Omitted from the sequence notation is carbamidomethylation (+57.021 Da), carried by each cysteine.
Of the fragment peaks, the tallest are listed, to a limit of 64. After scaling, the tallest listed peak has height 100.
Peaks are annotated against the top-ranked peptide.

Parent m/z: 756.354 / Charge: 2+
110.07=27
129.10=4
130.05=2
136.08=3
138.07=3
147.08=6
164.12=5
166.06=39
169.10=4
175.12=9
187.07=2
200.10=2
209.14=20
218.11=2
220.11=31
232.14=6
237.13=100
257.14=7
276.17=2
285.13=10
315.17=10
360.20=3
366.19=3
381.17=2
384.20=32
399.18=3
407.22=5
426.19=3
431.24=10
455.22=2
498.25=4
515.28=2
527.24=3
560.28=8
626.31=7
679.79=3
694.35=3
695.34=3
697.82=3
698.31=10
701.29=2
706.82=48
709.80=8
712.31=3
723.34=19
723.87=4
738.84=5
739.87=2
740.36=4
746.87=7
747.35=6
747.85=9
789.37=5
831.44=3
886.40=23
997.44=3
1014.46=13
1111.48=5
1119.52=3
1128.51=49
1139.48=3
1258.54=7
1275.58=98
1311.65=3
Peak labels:
ion	m/z
y1 +R	175.12
y2 +G	232.14
y3 +Q	360.20
y4 +A	431.24
y5 +E	560.28
y6 +Y	723.34
y7 +Y	886.40
y8 +Q	1014.46
y9 +N	1128.51
y10 +F	1275.58
y11 2+ +H	706.82
b2 +VH	237.13
b3 +F	384.20
b4 +N	498.25
b5 +Q	626.31
b6 +Y	789.37
y8-NH3	997.44
y9-NH3	1111.48
y10-NH3	1258.54
y11-H2O 2+	697.82
y11-NH3 2+	698.31
b3-H2O	366.19
a2	209.14
precursor-H2O 2+	747.35
precursor-NH3 2+	747.85
internal AQ	200.10
internal HF-CO	257.14
internal HF	285.13
internal HFN	399.18
internal HFNQ	527.24
Imm-H	110.07
Imm-Y	136.08
Candidate sequences: {"VHFNQYYEAQGR": "almost certain, 99%"}
Modified residues: none
Elemental formula: C68H94N20O20
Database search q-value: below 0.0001
Precursor neutral mass: 1510.693 Da
Stretches of unproven order: none

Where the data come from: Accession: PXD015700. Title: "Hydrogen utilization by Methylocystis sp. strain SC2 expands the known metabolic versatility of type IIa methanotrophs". The sample material stems from Methylocystis hydrogenophila. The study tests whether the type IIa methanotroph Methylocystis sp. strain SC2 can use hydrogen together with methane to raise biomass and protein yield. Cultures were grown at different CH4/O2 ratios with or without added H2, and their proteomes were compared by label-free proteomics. Sample conditions: strain: SC2; material: cells. The peptides result from digestion with trypsin. MS instrument: Q Exactive.